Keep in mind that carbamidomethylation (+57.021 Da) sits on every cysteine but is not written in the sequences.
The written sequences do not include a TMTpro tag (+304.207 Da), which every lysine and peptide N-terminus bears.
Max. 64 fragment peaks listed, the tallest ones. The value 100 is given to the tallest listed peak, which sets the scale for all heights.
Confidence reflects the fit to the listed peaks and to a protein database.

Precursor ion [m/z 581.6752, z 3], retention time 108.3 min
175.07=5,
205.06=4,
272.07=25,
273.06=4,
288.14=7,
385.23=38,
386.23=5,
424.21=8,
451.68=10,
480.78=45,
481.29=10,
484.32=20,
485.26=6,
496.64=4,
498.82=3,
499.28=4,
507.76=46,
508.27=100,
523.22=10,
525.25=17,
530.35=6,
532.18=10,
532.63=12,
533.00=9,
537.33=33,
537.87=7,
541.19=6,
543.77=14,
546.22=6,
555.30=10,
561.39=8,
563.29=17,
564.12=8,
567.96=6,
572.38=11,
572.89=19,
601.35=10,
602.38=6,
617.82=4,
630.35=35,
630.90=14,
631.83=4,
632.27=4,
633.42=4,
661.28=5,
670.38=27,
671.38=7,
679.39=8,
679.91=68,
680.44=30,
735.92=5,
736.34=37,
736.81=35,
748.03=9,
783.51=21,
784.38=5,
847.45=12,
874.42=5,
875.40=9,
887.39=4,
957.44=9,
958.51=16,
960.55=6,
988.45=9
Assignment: VAADWLLDAVLPR
Chance of being right: 90%
Modifications: only the fixed ones
Molecular formula: C75[13C]7H132N18[15N]2O21
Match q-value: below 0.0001
Precursor neutral mass: 1742.004 Da
Order not shown by the fragments: V1-A3, D4-W5, L7-D8
Peak identities:
175.07  y1
272.07  y2
385.23  y3
484.32  y4
555.30  y5
783.51  y7
546.22  b3
847.45  b5
960.55  b6
480.78  b6(2+)
630.35  b9(2+)
679.91  b10(2+)
736.34  b11(2+)
633.42  a4
537.33  b7(2+) or y5-H2O
670.38  y6 or y12(2+)
386.23  y3 13C
485.26  y4 13C
784.38  y7 13C

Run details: Source species: Streptomyces formicae. Sample conditions: material: whole-cell biomass; medium: SFM agar; time: 5 days growth. Proteins were proteolysed with trypsin. The mass spectrometer used was Orbitrap Eclipse, with CID as the fragmentation method. MS2 resolution: low (0.5 m/z tolerance).